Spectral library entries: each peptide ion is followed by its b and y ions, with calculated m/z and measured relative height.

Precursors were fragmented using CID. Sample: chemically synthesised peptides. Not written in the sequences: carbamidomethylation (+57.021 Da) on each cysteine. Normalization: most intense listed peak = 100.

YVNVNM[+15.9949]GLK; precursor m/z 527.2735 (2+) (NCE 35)
232.6305  1 <y4++> / 260.1969  1 <y2> / 263.1390  25 <b2> / 317.2183  2 <y3> / 339.1862  1 <y6++> / 377.1819  11 <b3> / 396.2076  5 <y7++> / 445.7419  3 <y8++>
464.2537  2 <y4> / 476.2504  7 <b4> / 578.2966  22 <y5> / 590.2933  1 <b5> / 677.3651  12 <y6> / 737.3287  1 <b6> / 791.4080  100 <y7> / 794.3502  1 <b7>
890.4764  5 <y8> / 907.4342  4 <b8>

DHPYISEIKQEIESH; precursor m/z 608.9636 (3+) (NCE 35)
186.5793  1 <y3++> / 243.1088  4 <y2> / 243.1214  4 <y4++> / 253.0931  17 <b2> / 257.1082  1 <b4++> / 350.1459  2 <b3> / 357.1663  1 <b6++> / 371.6719  1 <y6++>
372.1514  2 <y3> / 421.6876  1 <b7++> / 435.7194  1 <y7++> / 478.2296  1 <b8++> / 485.2354  2 <y4> / 492.2614  9 <y8++> / 513.2092  1 <b4> / 542.2771  1 <b9++>
556.7828  1 <y9++> / 600.2988  4 <y10++> / 614.2780  1 <y5> / 626.2933  1 <b5> / 656.8408  2 <y11++> / 670.8277  1 <b11++> / 713.3253  1 <b6> / 727.3698  2 <b12++>
738.3724  3 <y12++> / 742.3366  4 <y6> / 786.8989  100 <y13++> / 791.8910  4 <b13++> / 835.4070  3 <b14++> / 842.3679  5 <b7> / 870.4316  2 <y7> / 955.4520  4 <b8>
983.5156  1 <y8> / 1083.5470  1 <b9> / 1112.5582  1 <y9> / 1199.5902  1 <y10> / 1312.6743  1 <y11> / 1475.7377  1 <y12>

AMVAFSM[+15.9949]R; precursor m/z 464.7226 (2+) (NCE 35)
175.1190  25 <y1> / 203.0849  42 <b2> / 278.6310  1 <y4++> / 302.1533  37 <b3> / 314.1496  1 <y5++> / 322.1544  8 <y2> / 363.6838  60 <y6++> / 373.1904  37 <b4>
409.1864  35 <y3> / 429.2040  7 <y7++> / 520.2588  19 <b5> / 556.2548  69 <y4> / 607.2908  6 <b6> / 627.2919  100 <y5> / 726.3604  84 <y6> / 754.3262  4 <b7>
857.4008  1 <y7>

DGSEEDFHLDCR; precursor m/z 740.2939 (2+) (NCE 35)
260.0877  3 <b3> / 335.1496  92 <y2> / 389.1303  3 <b4> / 424.1976  2 <y6++> / 450.1765  30 <y3> / 459.1672  1 <b8++> / 481.7111  10 <y7++> / 515.7092  1 <b9++>
518.1729  6 <b5> / 546.2324  12 <y8++> / 563.2606  45 <y4> / 573.2227  1 <b10++> / 610.7537  8 <y9++> / 633.1998  10 <b6> / 653.2380  2 <b11++> / 654.2697  15 <y10++>
682.7804  100 <y11++> / 700.3195  64 <y5> / 780.2682  9 <b7> / 847.3879  42 <y6> / 917.3271  30 <b8> / 962.4149  32 <y7> / 1030.4113  43 <b9> / 1091.4575  15 <y8>
1145.4382  87 <b10> / 1220.5001  3 <y9> / 1305.4689  5 <b11>

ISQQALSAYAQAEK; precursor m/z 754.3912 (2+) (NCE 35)
276.1554  2 <y2> / 329.1819  2 <b3> / 347.1925  10 <y3> / 390.6980  1 <y7++> / 434.2140  1 <y8++> / 457.2405  9 <b4> / 475.2511  13 <y4> / 526.2745  1 <y10++>
528.2776  24 <b5> / 546.2882  26 <y5> / 590.3038  1 <y11++> / 641.3617  25 <b6> / 697.8492  7 <y13++> / 709.3515  43 <y6> / 728.3937  7 <b7> / 780.3887  41 <y7>
799.4308  11 <b8> / 867.4207  100 <y8> / 962.4942  13 <b9> / 980.5048  61 <y9> / 1033.5312  10 <b10> / 1051.5419  32 <y10> / 1161.5898  9 <b11> / 1179.6005  16 <y11>
1232.6270  4 <b12> / 1307.6591  1 <y12> / 1361.6696  7 <b13> / 1394.6910  1 <y13>

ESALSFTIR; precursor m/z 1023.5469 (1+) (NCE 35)
288.1190  1 <b3> / 288.2030  1 <y2> / 389.2507  3 <y3> / 401.2031  2 <b4> / 488.2351  2 <b5> / 536.3191  8 <y4> / 623.3511  6 <y5> / 635.3035  2 <b6>
736.3512  6 <b7> / 736.4352  6 <y6> / 807.4723  6 <y7> / 849.4352  1 <b8> / 894.5043  100 <y8>

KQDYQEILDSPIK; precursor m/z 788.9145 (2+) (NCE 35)
260.1969  2 <y2> / 336.7000  1 <y6++> / 393.2420  1 <y7++> / 396.6798  1 <b6++> / 444.2816  91 <y4> / 453.2218  1 <b7++> / 457.7633  1 <y8++> / 509.7638  1 <b8++>
521.7926  1 <y9++> / 535.2511  5 <b4> / 559.3086  19 <y5> / 567.2773  1 <b9++> / 603.3243  1 <y10++> / 610.7933  1 <b10++> / 659.3197  1 <b11++> / 663.3097  4 <b5>
672.3926  35 <y6> / 715.8618  15 <b12++> / 724.8670  5 <y12++> / 785.4767  1 <y7> / 792.3522  6 <b6> / 905.4363  18 <b7> / 914.5193  25 <y8> / 1018.5204  14 <b8>
1042.5779  19 <y9> / 1133.5474  100 <b9> / 1205.6412  35 <y10> / 1220.5793  14 <b10> / 1317.6321  1 <b11> / 1320.6682  48 <y11> / 1430.7162  14 <b12> / 1448.7268  31 <y12>

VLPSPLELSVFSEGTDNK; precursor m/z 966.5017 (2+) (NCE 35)
310.2125  1 <b3> / 376.1827  5 <y3> / 397.2445  8 <b4> / 477.2303  7 <y4> / 494.2973  1 <b5> / 534.2518  32 <y5> / 542.2513  1 <y10++> / 607.3813  6 <b6>
663.2944  21 <y6> / 663.3146  21 <y12++> / 719.8566  3 <y13++> / 736.4240  19 <b7> / 750.3264  72 <y7> / 811.8990  3 <y15++> / 849.5081  34 <b8> / 897.3948  100 <y8>
936.5400  16 <b9> / 996.4633  36 <y9> / 1035.6085  33 <b10> / 1083.4952  85 <y10> / 1182.6769  25 <b11> / 1196.5793  56 <y11> / 1269.7089  8 <b12> / 1325.6219  30 <y12>
1398.7515  12 <b13> / 1438.7061  5 <y13> / 1455.7729  4 <b14> / 1535.7588  93 <y14> / 1556.8207  4 <b15> / 1622.7908  15 <y15> / 1671.8475  10 <b16> / 1719.8436  42 <y16>
1785.8905  2 <b17> / 1832.9276  1 <y17>

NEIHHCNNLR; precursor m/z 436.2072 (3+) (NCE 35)
175.1190  10 <y1> / 201.6266  10 <y3++> / 244.0928  17 <b2> / 288.2030  2 <y2> / 316.1510  1 <b5++> / 338.6634  8 <y5++> / 357.1768  17 <b3> / 396.1663  6 <b6++>
407.1928  12 <y6++> / 453.1878  3 <b7++> / 475.7223  38 <y7++> / 494.2358  3 <b4> / 510.2092  1 <b8++> / 532.2643  100 <y8++> / 566.7513  2 <b9++> / 596.7856  10 <y9++>
631.2947  5 <b5> / 676.3195  5 <y5> / 813.3784  7 <y6>

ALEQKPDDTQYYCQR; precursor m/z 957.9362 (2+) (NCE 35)
303.1775  1 <y2> / 314.1711  1 <b3> / 442.2296  5 <b4> / 449.2193  1 <b8++> / 463.2082  4 <y3> / 509.7242  1 <y7++> / 567.2377  1 <y8++> / 570.3246  4 <b5>
624.7511  1 <y9++> / 626.2715  7 <y4> / 667.3774  1 <b6> / 673.2775  1 <y10++> / 737.3250  8 <y11++> / 782.4043  6 <b7> / 789.3348  7 <y5> / 801.3543  3 <y12++>
806.8510  1 <b13++> / 897.4312  13 <b8> / 917.3934  4 <y6> / 922.4176  2 <y14++> / 998.4789  1 <b9> / 1018.4411  26 <y7> / 1126.5375  2 <b10> / 1133.4680  14 <y8>
1248.4950  2 <y9> / 1289.6008  2 <b11> / 1345.5477  100 <y10> / 1452.6642  3 <b12> / 1473.6427  5 <y11> / 1601.7013  1 <y12> / 1612.6948  1 <b13> / 1730.7439  1 <y13>
1740.7534  1 <b14>

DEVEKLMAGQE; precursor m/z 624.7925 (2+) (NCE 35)
245.0768  23 <b2> / 276.1190  10 <y2> / 301.1450  1 <b5++> / 333.1405  27 <y3> / 344.1452  13 <b3> / 357.6871  3 <b6++> / 404.1776  54 <y4> / 423.2073  1 <b7++>
453.2235  1 <y8++> / 458.7259  10 <b8++> / 473.1878  20 <b4> / 487.2366  3 <b9++> / 502.7577  21 <y9++> / 535.2181  24 <y5> / 551.2659  41 <b10++> / 567.2790  7 <y10++>
601.2828  20 <b5> / 648.3021  17 <y6> / 714.3668  23 <b6> / 776.3971  23 <y7> / 845.4073  100 <b7> / 905.4397  36 <y8> / 916.4445  79 <b8> / 973.4659  19 <b9>
1004.5081  24 <y9> / 1101.5245  23 <b10> / 1133.5507  1 <y10>

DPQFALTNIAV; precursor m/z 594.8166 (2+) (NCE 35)
189.1234  12 <y2> / 302.2074  4 <y3> / 341.1456  1 <b3> / 416.2504  7 <y4> / 488.2140  12 <b4> / 517.2980  72 <y5> / 559.2511  38 <b5> / 630.3821  19 <y6>
672.3351  100 <b6> / 701.4192  8 <y7> / 773.3828  15 <b7> / 848.4876  5 <y8> / 887.4258  22 <b8> / 976.5462  1 <y9> / 1000.5098  88 <b9> / 1071.5470  28 <b10>
1073.5990  1 <y10>